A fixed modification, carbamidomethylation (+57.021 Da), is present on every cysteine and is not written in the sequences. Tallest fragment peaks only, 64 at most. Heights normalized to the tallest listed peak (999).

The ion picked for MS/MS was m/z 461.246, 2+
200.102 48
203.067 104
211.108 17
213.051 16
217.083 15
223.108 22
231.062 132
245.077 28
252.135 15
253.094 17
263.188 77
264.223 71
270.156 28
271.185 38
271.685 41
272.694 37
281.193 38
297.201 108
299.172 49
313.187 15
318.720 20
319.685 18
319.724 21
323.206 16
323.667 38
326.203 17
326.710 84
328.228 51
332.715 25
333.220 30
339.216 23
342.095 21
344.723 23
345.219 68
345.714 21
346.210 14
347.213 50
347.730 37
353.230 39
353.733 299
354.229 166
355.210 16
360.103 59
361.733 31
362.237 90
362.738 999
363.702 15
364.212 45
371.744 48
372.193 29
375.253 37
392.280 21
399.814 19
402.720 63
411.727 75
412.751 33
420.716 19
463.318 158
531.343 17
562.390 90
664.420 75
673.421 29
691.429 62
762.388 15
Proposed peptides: {"DDEVAQLK[+4.0251]": "confident"}
Bond coverage: 5 of 7
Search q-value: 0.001
Organism: Homo sapiens
Observed mass: 920.477 Da
Residues the ladder does not order: L7-K8
Annotated peaks: 203.067 a2+, 213.051 b2-H2O+, 231.062 b2+, 264.223 y2+, 342.095 b3-H2O+, 360.103 b3+, 375.253 y3-NH3+, 392.280 y3+, 463.318 y4+, 562.390 y5+, 673.421 y6-H2O+, 691.429 y6+

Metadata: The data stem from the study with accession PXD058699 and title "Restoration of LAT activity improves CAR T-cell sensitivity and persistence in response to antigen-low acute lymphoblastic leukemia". The sample analysed here came from Homo sapiens. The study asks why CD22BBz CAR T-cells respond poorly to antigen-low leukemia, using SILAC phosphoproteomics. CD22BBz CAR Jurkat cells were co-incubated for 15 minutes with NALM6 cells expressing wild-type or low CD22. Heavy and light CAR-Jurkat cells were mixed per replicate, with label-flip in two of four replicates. Experimental condition: strain: Jurkat (CD22BBz CAR clone) co-incubated with NALM6; material: cells; time: 15 min co-incubation; extract: phosphopeptides (TiO2 and Fe-NTA enrichment); fraction: high pH fraction 11. Peptides were generated by digestion with trypsin. The mass spectrometer used was Q Exactive HF-X, with HCD as the fragmentation method.